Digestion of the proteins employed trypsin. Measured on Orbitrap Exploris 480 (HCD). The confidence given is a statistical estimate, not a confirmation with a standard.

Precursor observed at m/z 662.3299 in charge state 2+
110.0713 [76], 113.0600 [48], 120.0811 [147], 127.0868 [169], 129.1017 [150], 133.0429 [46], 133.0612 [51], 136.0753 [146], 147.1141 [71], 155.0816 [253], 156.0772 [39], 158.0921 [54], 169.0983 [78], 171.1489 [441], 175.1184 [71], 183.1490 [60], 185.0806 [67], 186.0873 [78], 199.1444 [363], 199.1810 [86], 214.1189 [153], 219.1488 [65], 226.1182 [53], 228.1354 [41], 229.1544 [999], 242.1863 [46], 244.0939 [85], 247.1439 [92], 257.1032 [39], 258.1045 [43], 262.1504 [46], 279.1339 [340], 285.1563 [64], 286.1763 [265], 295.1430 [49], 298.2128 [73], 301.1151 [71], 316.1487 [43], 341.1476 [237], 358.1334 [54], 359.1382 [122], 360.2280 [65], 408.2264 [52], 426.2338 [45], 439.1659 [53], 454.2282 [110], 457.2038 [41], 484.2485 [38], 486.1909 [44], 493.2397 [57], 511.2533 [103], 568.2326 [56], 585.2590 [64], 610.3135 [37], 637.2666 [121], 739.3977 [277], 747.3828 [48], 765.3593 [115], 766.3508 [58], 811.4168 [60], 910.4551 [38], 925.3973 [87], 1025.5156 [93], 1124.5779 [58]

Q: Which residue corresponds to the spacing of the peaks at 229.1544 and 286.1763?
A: They sit 57.0219 apart, and that matches glycine (G) (residue mass 57.0215).

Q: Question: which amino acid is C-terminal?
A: Leucine or isoleucine (L/I)

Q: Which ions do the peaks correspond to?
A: y2 +PL (229.15), y3 +G (286.18), y8 (739.40), b2 +VN (214.12), b3 +A (285.16), b5 +GD (457.20), b6 +Q (585.26), b10 (925.40), b6-NH3 (568.23), int(PGA) (226.12), int(AGD) (244.09), int(GDQ) (301.12), int(DQP) (341.15), int(NAGD) (358.13), int(PGADL) (454.23), int(PGADLG) (511.25)

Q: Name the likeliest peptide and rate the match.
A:
1) VNAGDQPGADLGPL, probability 0.99

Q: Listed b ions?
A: b2, b3, b5, b6 and b10.